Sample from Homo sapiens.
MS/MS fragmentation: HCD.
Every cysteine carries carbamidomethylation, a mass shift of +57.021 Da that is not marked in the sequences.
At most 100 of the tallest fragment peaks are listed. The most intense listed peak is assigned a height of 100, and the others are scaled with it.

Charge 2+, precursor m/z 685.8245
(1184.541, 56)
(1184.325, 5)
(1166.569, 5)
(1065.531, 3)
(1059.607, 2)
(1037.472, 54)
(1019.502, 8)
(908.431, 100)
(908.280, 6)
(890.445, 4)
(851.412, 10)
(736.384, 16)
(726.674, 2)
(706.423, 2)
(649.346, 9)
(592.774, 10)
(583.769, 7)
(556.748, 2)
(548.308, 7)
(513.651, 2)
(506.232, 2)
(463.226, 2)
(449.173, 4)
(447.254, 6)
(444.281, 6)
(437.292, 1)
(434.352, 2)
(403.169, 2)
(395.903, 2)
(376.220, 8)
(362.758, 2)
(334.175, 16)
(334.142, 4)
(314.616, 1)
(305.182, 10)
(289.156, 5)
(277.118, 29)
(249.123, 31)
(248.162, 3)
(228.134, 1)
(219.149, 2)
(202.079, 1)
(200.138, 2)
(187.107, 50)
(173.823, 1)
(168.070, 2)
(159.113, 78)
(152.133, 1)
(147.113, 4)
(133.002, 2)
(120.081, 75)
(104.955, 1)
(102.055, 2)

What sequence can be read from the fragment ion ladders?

Neutral precursor mass: 1369.634 Da, from m/z 685.8245 at charge 2+.

Reading from the C-terminal end, the y series starts at water plus a proton (19.018):
y1 147.113: +128.095 = K
y2 248.162: +101.049 = T
y3 305.182: +57.020 = G
y4 376.220: +71.038 = A
y5 447.254: +71.034 = A
y6 548.308: +101.054 = T
y7 649.346: +101.038 = T
y8 736.384: +87.038 = S
y9 851.412: +115.028 = D
y10 908.431: +57.019 = G
y11 1037.472: +129.041 = E
y12 1184.541: +147.069 = F
Last y -> MH+ (whole peptide): 186.10 = a gap (could be S + V, in either order)

The b-ion series, read from the N-terminus, with a start of 1.007 (one proton):
b2 187.107: +186.100 = a gap (could be S + V, in either order)
b3 334.175: +147.068 = F

From these steps alone: [186.100 Da]FEGDSTTAAGTK.

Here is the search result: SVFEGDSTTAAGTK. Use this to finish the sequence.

Gap 186.100 -> SV (186.100)
The peptide's calculated mass is 1369.636 Da.

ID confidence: 99%
Fragment assignments:
147.113 → y1
248.162 → y2
305.182 → y3
376.220 → y4
447.254 → y5
548.308 → y6
649.346 → y7
736.384 → y8
851.412 → y9
908.431 → y10
1037.472 → y11
1184.541 → y12
592.774 → y12++
187.107 → b2
334.175 → b3
583.769 → y12-H2O++
159.113 → a2
249.123 → internal FE-CO
277.118 → internal FE
334.142 → internal FEG
102.055 → imm. E
120.081 → imm. F